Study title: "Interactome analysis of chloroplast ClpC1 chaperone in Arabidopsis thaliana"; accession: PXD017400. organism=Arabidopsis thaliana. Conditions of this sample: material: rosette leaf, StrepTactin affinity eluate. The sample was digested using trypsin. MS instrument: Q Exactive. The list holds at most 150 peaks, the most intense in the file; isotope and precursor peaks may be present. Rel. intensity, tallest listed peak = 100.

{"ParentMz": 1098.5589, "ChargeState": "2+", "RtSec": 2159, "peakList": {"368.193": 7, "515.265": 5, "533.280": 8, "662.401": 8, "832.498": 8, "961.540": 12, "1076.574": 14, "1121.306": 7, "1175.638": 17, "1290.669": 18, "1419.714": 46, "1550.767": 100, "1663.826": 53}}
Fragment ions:
662.401  y6+
832.498  y8+ +GI
961.540  y9+ +E
1076.574  y10+ +D
1175.638  y11+ +V
1290.669  y12+ +D
1419.714  y13+ +E
1550.767  y14+ +M
1663.826  y15+ +L
533.280  b6+
515.265  b6-H2O+
Sequence: FLSGGALMEDVDEGIGFGLIR (90%)
Mods: none | Elemental formula: C98H154N24O31S | Precursor error: +4.5 ppm | Share of listed intensity explained: 95% | Backbone bonds with an ion: 9 of 20 | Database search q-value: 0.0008 | Order taken from the database: F1-A6, G14-I15, G16-R21